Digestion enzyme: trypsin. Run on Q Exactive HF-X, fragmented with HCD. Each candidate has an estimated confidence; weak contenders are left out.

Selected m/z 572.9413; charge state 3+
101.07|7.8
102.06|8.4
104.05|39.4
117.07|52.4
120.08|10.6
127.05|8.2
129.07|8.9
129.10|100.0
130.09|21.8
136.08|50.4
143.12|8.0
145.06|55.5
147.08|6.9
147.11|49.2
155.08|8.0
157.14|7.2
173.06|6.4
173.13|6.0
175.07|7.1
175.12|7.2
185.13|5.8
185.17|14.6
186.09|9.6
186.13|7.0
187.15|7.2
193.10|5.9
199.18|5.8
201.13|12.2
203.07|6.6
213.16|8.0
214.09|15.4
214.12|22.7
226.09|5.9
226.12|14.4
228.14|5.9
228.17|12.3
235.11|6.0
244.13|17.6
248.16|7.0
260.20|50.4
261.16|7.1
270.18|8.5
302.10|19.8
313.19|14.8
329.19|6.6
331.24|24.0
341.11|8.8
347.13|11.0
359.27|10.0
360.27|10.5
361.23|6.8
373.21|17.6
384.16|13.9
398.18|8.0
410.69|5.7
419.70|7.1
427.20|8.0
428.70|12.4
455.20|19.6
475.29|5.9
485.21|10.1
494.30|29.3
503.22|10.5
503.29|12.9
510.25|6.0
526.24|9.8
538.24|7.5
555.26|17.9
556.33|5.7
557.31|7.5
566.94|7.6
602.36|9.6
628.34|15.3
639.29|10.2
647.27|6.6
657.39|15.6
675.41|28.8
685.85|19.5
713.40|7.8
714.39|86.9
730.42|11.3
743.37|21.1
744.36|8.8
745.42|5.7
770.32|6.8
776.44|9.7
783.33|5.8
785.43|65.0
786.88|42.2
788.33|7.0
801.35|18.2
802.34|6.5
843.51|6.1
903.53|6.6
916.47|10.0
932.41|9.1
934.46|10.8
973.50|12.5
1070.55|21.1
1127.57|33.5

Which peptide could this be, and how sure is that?
  GSSDDKGPGMAGYYALK (99%)

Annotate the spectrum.
101.07 internal-AG-CO | 104.05 M immonium | 117.07 a2 | 127.05 b2-H2O | 129.07 internal-AG | 129.10 y1-H2O | 130.09 y1-NH3 | 136.08 Y immonium | 145.06 b2 | 147.08 internal-SS-CO | 147.11 y1 | 155.08 internal-GP | 157.14 internal-AL-CO | 175.07 internal-SS | 185.13 internal-AL | 186.13 internal-KG | 203.07 internal-SD | 214.09 b3-H2O | 235.11 internal-YA | 244.13 internal-DK | 260.20 y2 | 329.19 y5++ | 331.24 y3 | 347.13 b4 | 384.16 internal-GYY | 398.18 internal-YYA | 455.20 internal-AGYY | 494.30 y4 | 566.94 parent-H2O+++ | 628.34 y12++ | 647.27 b7 | 685.85 y13++ | 714.39 y6 | 743.37 y14++ | 783.33 b9-H2O | 785.43 y7 | 786.88 y15++ | 801.35 b9 | 916.47 y8 | 973.50 y9 | 1070.55 y10 | 1127.57 y11

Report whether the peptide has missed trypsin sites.
1, after K6.